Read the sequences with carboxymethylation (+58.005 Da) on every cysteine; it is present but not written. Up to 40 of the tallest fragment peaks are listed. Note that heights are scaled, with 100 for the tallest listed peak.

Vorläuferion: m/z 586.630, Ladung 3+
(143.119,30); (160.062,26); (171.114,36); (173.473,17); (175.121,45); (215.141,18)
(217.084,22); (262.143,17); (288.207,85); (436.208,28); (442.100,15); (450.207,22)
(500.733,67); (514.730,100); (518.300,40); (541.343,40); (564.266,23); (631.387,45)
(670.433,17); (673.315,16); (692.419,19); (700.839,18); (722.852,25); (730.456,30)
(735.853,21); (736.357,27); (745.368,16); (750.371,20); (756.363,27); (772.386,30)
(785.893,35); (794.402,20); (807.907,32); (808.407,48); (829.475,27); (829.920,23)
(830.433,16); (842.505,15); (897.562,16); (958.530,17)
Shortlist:
1) VAVVTYNNEVITEIR and a calcium ion in place of two protons (+37.947 Da), position not fixed by the fragments, 0.90
Measured neutral mass: 1756.868 Da
Assigned peaks:
143.119,a_2
171.114,b_2
175.121,y_1
288.207,y_2
518.300,y_4
631.387,y_5
730.456,y_6
735.853,y_12-H2O++
736.357,y_12-NH3++
785.893,y_13-NH3++
794.402,y_13++
829.920,y_14++

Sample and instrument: Sample species: Sus scrofa. Sample conditions: material: small intestinal submucosa; treatment: decellularized (commercial). The digest was prepared with trypsin. Instrument = Orbitrap Fusion.